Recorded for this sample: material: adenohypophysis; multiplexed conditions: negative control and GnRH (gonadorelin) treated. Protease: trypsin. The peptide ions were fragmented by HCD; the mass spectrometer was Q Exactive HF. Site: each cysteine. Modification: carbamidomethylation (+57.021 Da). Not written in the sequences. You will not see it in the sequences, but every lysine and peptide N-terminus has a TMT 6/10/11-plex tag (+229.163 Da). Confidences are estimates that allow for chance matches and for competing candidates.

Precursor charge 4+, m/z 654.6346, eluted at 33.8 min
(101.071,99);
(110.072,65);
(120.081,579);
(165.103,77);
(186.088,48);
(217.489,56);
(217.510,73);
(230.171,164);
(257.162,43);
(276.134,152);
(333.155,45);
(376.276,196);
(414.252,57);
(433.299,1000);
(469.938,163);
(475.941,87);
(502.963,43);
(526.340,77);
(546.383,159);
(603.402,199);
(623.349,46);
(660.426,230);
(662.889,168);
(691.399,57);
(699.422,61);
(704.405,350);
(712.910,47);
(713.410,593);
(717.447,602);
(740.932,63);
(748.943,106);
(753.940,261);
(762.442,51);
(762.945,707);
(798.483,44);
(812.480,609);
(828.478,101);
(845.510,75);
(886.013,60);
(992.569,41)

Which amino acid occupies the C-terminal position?
Lysine (K)

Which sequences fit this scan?
VKHEVSGETVVFQGGGLGK [99%]

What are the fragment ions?
* 101.071 = Imm-Q
* 110.072 = Imm-H
* 120.081 = Imm-F
* 186.088 = internal QG
* 230.171 = tag ion
* 276.134 = internal FQ
* 333.155 = internal FQG
* 376.276 = y1
* 433.299 = y2
* 475.941 = b9+++
* 526.340 = b5++
* 546.383 = y3
* 603.402 = y4
* 660.426 = y5
* 662.889 = b8++
* 704.405 = b9-H2O++
* 713.410 = b9++
* 717.447 = y6
* 753.940 = b10-H2O++
* 762.945 = b10++
* 812.480 = b11++
* 828.478 = y7-NH3
* 845.510 = y7
* 886.013 = b12++
* 992.569 = y8

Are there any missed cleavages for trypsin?
1, namely after K2.